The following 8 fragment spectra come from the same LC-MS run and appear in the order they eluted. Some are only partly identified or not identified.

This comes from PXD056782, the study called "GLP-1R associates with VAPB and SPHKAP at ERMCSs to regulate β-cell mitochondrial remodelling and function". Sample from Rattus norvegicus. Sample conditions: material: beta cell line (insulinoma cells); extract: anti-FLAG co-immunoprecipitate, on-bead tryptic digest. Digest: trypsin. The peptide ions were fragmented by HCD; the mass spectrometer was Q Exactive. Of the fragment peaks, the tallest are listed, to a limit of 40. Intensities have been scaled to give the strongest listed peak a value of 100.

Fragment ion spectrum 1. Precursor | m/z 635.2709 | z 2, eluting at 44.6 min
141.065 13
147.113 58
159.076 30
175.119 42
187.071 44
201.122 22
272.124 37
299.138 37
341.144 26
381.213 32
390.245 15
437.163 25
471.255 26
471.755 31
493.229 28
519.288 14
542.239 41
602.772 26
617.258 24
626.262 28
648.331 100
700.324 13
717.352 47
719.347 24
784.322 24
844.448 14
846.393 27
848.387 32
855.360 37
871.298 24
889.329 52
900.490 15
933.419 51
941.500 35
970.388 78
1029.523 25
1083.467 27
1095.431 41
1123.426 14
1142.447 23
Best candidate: GEIDAHEDSFK + a sodium ion in place of a proton (+21.982 Da) (site open) (0.90)
Matched peaks: 147.113 (y1), 159.076 (a2), 187.071 (b2), 381.213 (y3), 542.239 (y9++), 626.262 (parent-H2O++), 784.322 (y6), 855.360 (y7), 889.329 (b8), 970.388 (y8), 1083.467 (y9), 1095.431 (a10), 1123.426 (b10)

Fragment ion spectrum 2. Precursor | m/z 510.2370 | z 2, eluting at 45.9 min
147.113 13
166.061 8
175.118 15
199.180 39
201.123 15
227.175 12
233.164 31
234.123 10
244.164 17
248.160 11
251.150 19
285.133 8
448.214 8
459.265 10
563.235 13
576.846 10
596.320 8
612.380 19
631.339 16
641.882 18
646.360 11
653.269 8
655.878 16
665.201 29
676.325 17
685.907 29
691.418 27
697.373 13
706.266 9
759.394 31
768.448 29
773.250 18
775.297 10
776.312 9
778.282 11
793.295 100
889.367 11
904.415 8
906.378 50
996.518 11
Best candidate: ILSSDDYGK, carrying a sodium ion in place of a proton (+21.982 Da) at an undetermined site (0.90)
Protein's organism: Rattus norvegicus
Matched peaks: 147.113 (y1), 199.180 (a2), 227.175 (b2), 653.269 (b6), 706.266 (y6), 793.295 (y7), 906.378 (y8)

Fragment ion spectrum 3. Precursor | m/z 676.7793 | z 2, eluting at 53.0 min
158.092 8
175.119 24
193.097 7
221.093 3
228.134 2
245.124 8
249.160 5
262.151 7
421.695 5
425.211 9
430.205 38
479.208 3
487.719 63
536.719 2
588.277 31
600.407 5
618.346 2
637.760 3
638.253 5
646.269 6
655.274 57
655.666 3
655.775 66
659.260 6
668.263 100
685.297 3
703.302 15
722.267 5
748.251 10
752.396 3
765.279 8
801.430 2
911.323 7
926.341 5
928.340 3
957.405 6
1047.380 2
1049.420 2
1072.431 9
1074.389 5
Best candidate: [Carbamyl]-GYDDRDYYSR (0.90)
Backbone bonds with an ion: 7 of 9
Protein's organism: Rattus norvegicus
Order not fixed by the main ion series: G1-D3
Matched peaks: 158.092 (y1-NH3), 175.119 (y1), 245.124 (y2-NH3), 262.151 (y2), 421.695 (y6-NH3++), 425.211 (y3), 430.205 (y6++), 479.208 (y7-NH3++), 487.719 (y7++), 536.719 (y8-NH3++), 588.277 (y4), 668.263 (parent-NH3++), 685.297 (y5-H2O), 703.302 (y5), 748.251 (b6-NH3), 765.279 (b6), 928.340 (b7), 957.405 (y7-NH3), 1072.431 (y8-NH3)

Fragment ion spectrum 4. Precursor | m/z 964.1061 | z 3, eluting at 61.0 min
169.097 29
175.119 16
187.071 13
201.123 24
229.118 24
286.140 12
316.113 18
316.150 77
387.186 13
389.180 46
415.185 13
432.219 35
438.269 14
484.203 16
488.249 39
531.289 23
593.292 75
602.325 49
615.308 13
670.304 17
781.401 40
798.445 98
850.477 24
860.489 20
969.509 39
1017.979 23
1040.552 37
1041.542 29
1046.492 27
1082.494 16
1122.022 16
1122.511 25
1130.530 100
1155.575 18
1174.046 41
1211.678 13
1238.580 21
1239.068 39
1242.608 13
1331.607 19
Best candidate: no peptide assigned

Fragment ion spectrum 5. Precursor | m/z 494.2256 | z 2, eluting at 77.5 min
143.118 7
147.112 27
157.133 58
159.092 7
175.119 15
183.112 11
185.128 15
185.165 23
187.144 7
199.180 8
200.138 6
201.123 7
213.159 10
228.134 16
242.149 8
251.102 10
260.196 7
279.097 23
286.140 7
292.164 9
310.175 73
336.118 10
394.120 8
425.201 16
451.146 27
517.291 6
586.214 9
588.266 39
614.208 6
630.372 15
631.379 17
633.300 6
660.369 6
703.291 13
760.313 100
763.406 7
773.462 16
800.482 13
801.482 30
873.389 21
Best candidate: [Carbamyl]-ALGDYDYK (0.85)
Backbone bonds with an ion: 7 of 7
Protein's organism: Rattus norvegicus
Order not fixed by the main ion series: none
Matched peaks: 147.112 (y1), 200.138 (a2), 228.134 (b2), 251.102 (int. DY-CO), 279.097 (int. DY), 286.140 (int. LGD), 292.164 (y2-H2O), 310.175 (y2), 336.118 (int. GDY), 394.120 (int. DYD), 425.201 (y3), 451.146 (int. GDYD), 588.266 (y4), 703.291 (y5), 760.313 (y6), 873.389 (y7)

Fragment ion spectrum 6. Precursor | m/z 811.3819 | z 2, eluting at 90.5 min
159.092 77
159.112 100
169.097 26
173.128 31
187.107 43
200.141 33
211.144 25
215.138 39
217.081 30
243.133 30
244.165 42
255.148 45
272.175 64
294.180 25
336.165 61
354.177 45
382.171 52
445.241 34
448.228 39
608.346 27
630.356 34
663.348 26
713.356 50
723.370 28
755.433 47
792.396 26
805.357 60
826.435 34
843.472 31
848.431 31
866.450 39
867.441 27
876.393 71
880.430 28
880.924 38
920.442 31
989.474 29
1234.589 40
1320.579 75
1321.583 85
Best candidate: WLSDELAGNADSWR isolated at M+2 (0.90)
Backbone bonds with an ion: 5 of 13
Protein's organism: Rattus norvegicus
Order not fixed by the main ion series: W1-L2, S3-E5, G8-D11, S12-R14
Matched peaks: 159.092 (imm. W), 272.175 (a2), 448.228 (y3), 805.357 (y7), 876.393 (y8), 989.474 (y9), 1320.579 (y12), 1321.583 (y12 iso1)

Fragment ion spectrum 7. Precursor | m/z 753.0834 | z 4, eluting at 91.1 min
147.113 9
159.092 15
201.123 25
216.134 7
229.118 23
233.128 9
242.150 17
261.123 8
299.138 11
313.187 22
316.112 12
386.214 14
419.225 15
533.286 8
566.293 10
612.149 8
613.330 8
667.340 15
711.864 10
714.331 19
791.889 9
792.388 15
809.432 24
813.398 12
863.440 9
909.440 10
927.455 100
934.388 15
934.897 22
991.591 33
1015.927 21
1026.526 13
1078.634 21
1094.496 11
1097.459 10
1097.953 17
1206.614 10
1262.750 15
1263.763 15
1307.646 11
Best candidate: VEAEDVGVYYCM[Oxidation]QQ[Deamidated]REYPYTFGGGTK isolated at M+2 (0.25); VEAEDVGVYYCM[Oxidation]Q[Deamidated]QREYPYTFGGGTK isolated at M+2 (0.25); VEAEDVGVYYCM[Oxidation]QQREYPYTFGGGTK isolated at M+3 (0.05)
Matched peaks (first sequence): 147.113 (y1), 201.123 (a2), 229.118 (b2), 316.112 (int. AED), 419.225 (y5), 566.293 (y6), 667.340 (y7), 909.440 (y9-H2O), 927.455 (y9)

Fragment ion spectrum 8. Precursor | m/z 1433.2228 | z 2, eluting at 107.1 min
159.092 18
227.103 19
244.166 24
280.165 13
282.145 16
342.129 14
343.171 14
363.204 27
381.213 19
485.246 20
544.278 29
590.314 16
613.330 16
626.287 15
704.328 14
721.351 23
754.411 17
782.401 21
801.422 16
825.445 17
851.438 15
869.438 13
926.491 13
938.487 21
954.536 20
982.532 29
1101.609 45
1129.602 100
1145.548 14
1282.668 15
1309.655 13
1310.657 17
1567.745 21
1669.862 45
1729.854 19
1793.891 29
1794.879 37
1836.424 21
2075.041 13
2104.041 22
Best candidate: ELLTLKEEN[Deamidated]SVLWNQKETFTNEAK (0.50)
Matched peaks: 159.092 (imm. W), 544.278 (y5-H2O), 1309.655 (y11), 1310.657 (y11 iso1), 1794.879 (y15)